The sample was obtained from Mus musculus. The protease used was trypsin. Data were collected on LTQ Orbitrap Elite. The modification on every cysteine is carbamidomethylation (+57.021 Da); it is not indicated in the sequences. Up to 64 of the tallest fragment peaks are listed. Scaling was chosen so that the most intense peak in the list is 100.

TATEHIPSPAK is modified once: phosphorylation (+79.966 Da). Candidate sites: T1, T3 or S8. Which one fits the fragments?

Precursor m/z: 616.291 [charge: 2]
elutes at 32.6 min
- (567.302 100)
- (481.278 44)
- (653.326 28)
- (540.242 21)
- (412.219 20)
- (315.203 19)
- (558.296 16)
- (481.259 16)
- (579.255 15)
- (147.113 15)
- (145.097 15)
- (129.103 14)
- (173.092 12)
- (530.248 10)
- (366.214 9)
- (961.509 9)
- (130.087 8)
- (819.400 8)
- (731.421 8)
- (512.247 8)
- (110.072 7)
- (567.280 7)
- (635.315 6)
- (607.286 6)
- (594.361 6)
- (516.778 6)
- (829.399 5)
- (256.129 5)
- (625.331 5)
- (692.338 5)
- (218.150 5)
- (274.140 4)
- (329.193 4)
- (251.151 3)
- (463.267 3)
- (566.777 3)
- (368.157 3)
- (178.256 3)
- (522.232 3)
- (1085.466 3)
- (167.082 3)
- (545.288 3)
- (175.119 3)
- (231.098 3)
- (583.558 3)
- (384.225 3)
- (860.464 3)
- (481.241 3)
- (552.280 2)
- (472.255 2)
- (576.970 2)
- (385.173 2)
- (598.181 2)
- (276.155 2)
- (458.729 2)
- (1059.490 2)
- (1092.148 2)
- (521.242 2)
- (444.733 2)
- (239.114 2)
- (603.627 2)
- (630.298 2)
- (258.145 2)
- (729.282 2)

What is seen for b(5) at 540.242, y(5) at 579.255 and b(6) at 653.326 fits S8 and does not fit T3. On the basis of b(5) at 540.242, y(5) at 579.255 and b(6) at 653.326, the site that fits is S8, not T1. Assigned site S8: TATEHIPS(+79.97)PAK.

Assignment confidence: 0.99
Ions assigned: immonium H 110.072, y(1)-H2O 129.103, y(1)-NH3 130.087, a(2) 145.097, y(1) 147.113, b(2) 173.092, y(2) 218.150, int(TE) 231.098, int(HI) 251.151, b(3)-H2O 256.129, b(3) 274.140, y(3) 315.203, y(7)-H3PO4++ 366.214, int(TEH) 368.157, y(4)-H3PO4 384.225, b(4)-H2O 385.173, b(9)-H3PO4++ 458.729, int(TEHI) 481.241, y(9)-H3PO4++ 481.259, y(5)-H3PO4 481.278, a(5) 512.247, y(10)-H3PO4++ 516.778, y(9)-H2O++ 521.242, b(5)-H2O 522.232, y(9)++ 530.248, b(5) 540.242, parent-H3PO4++ 567.302, y(5) 579.255, y(6)-H3PO4 594.361, parent-H2O++ 607.286, a(6) 625.331, b(6)-H2O 635.315, b(6) 653.326, y(6) 692.338, y(7)-H3PO4 731.421, b(8)-H3PO4 819.400, y(7) 829.399, y(8)-H3PO4 860.464, y(9)-H3PO4 961.509, y(9) 1059.490, b(10) 1085.466